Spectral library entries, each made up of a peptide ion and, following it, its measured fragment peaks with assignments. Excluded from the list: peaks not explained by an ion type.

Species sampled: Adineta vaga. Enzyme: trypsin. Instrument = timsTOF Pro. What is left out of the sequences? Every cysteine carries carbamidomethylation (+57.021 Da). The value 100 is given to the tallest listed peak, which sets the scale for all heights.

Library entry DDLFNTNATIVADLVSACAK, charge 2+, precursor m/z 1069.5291
#1 231.064 / 6.23 = b2
#2 344.145 / 34.57 = b3
#3 378.181 / 14.58 = y3
#4 401.181 / 5.20 = internal-NTNA
#5 449.223 / 15.14 = y4
#6 463.217 / 5.63 = a4
#7 491.217 / 21.67 = b4
#8 536.249 / 96.39 = y5
#9 605.258 / 27.17 = b5
#10 635.320 / 34.69 = y6
#11 688.295 / 17.24 = b6-H2O
#12 689.283 / 16.50 = b6-NH3
#13 706.303 / 67.09 = b6
#14 748.404 / 20.03 = y7
#15 802.339 / 12.77 = b7-H2O
#16 803.315 / 10.10 = b7-NH3
#17 820.349 / 19.82 = b7
#18 863.430 / 55.86 = y8
#19 873.375 / 7.48 = b8-H2O
#20 874.365 / 20.03 = b8-NH3
#21 888.955 / 5.42 = y17-H2O 2+
#22 889.442 / 14.40 = y17-NH3 2+
#23 891.383 / 36.96 = b8
#24 897.962 / 11.57 = y17 2+
#25 916.450 / 5.03 = y9-H2O
#26 934.463 / 92.82 = y9
#27 945.986 / 9.84 = y18-NH3 2+
#28 974.420 / 11.35 = b9-H2O
#29 975.415 / 24.72 = b9-NH3
#30 992.435 / 28.32 = b9
#31 1033.538 / 100.00 = y10
#32 1060.519 / 34.64 = parent-H2O 2+
#33 1061.018 / 50.24 = parent-NH3 2+
#34 1087.513 / 25.93 = b10-H2O
#35 1146.619 / 42.60 = y11
#36 1186.568 / 6.19 = b11-H2O
#37 1204.592 / 12.25 = b11
#38 1247.670 / 37.35 = y12
#39 1257.599 / 4.99 = b12-H2O
#40 1318.714 / 8.77 = y13
#41 1319.713 / 10.79 = y13 isotope
#42 1390.633 / 5.11 = b13
#43 1432.753 / 16.81 = y14
Conf.: confident

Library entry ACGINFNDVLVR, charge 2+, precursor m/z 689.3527
#1 218.060 / 3.00 = internal-CG
#2 232.076 / 6.57 = b2
#3 257.160 / 1.54 = y2-NH3
#4 262.118 / 1.65 = internal-NF
#5 274.186 / 5.86 = y2
#6 285.155 / 1.48 = internal-GIN
#7 289.097 / 29.57 = b3
#8 331.144 / 7.56 = internal-CGI
#9 374.187 / 18.23 = a4
#10 387.272 / 13.21 = y3
#11 402.177 / 5.43 = b4
#12 445.187 / 5.27 = internal-CGIN
#13 476.218 / 2.37 = internal-FNDV
#14 486.341 / 21.15 = y4
#15 488.232 / 1.46 = a5
#16 488.764 / 1.60 = y8 2+
#17 491.192 / 3.54 = internal-NFND
#18 499.198 / 8.01 = b5-NH3
#19 516.224 / 7.05 = b5
#20 601.369 / 19.18 = y5
#21 635.296 / 2.89 = a6
#22 644.826 / 2.93 = y11-H2O 2+
#23 645.323 / 6.08 = y11-NH3 2+
#24 646.269 / 2.35 = b6-NH3
#25 653.833 / 9.20 = y11 2+
#26 663.292 / 5.03 = b6
#27 680.347 / 4.19 = parent-H2O 2+
#28 697.400 / 1.98 = y6-H2O
#29 698.387 / 3.64 = y6-NH3
#30 715.411 / 56.98 = y6
#31 862.478 / 51.42 = y7
#32 892.356 / 1.50 = b8
#33 959.497 / 14.17 = y8-NH3
#34 976.521 / 100.00 = y8
#35 1089.605 / 13.45 = y9
#36 1128.616 / 1.65 = y10-H2O
#37 1129.607 / 4.14 = y10-NH3
#38 1146.625 / 49.29 = y10
Conf.: confident

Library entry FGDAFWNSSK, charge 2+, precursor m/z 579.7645
#1 320.126 / 80.71 = b3
#2 321.178 / 22.03 = y3
#3 391.164 / 19.06 = b4
#4 418.193 / 6.27 = y4-NH3
#5 435.222 / 33.28 = y4
#6 570.763 / 8.32 = parent-H2O 2+
#7 621.300 / 100.00 = y5
#8 750.365 / 4.79 = y6-H2O
#9 768.368 / 72.12 = y6
#10 821.390 / 5.39 = y7-H2O
#11 839.400 / 54.20 = y7
#12 954.430 / 65.28 = y8
#13 993.454 / 5.72 = y9-H2O
#14 994.416 / 5.86 = b9-H2O
#15 1011.452 / 96.44 = y9
Conf.: confident

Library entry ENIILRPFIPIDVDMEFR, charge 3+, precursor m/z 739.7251
#1 226.085 / 4.13 = b2-H2O
#2 244.094 / 6.72 = b2
#3 322.188 / 14.98 = y2
#4 357.177 / 9.64 = b3
#5 452.250 / 12.27 = b4-H2O
#6 470.258 / 5.44 = b4
#7 483.284 / 3.87 = b8-H2O 2+
#8 492.288 / 5.77 = b8 2+
#9 514.314 / 5.44 = internal-LRPF
#10 540.266 / 6.25 = internal-PIDVD
#11 548.829 / 5.84 = b9 2+
#12 549.332 / 5.88 = b9 2+ isotope
#13 561.269 / 100.00 = y9 2+
#14 582.269 / 23.60 = y4
#15 597.354 / 11.25 = b10 2+
#16 697.298 / 35.28 = y5
#17 796.365 / 22.24 = y6
#18 817.917 / 3.95 = y13 2+
#19 874.464 / 5.95 = y14 2+
#20 874.969 / 25.27 = b15-H2O 2+
#21 893.388 / 3.95 = y7-H2O
#22 911.391 / 67.77 = y7
#23 922.495 / 4.60 = y15-NH3 2+
#24 931.007 / 54.83 = y15 2+
#25 965.560 / 20.74 = b8-H2O
#26 983.565 / 34.84 = b8
#27 987.546 / 18.26 = y16 2+
#28 1024.476 / 32.10 = y8
#29 1068.657 / 8.91 = a9
#30 1078.634 / 27.71 = b9-H2O
#31 1096.652 / 44.31 = b9
#32 1121.532 / 41.33 = y9
Conf.: confident

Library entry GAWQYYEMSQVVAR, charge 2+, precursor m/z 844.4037
#1 246.156 / 12.62 = y2
#2 315.146 / 49.93 = b3
#3 345.225 / 19.93 = y3
#4 386.181 / 8.19 = internal-AWQ
#5 415.210 / 6.29 = a4
#6 443.205 / 36.72 = b4
#7 444.294 / 8.74 = y4
#8 478.210 / 15.55 = internal-WQY
#9 572.354 / 27.61 = y5
#10 589.240 / 17.05 = b5-NH3
#11 606.268 / 72.36 = b5
#12 659.384 / 62.50 = y6
#13 678.326 / 12.66 = y11-H2O 2+
#14 687.326 / 6.49 = y11 2+
#15 752.309 / 8.78 = b6-NH3
#16 769.332 / 29.59 = b6
#17 771.852 / 9.89 = y12-NH3 2+
#18 772.415 / 5.06 = y7-H2O
#19 780.373 / 10.01 = y12 2+
#20 790.425 / 56.05 = y7
#21 806.888 / 7.64 = y13-H2O 2+
#22 835.399 / 7.59 = parent-H2O 2+
#23 835.901 / 11.24 = parent-H2O 2+ isotope
#24 898.374 / 19.30 = b7
#25 919.469 / 100.00 = y8
#26 1029.416 / 9.65 = b8
#27 1082.532 / 94.04 = y9
#28 1245.587 / 55.52 = y10
#29 1373.649 / 6.41 = y11
Conf.: confident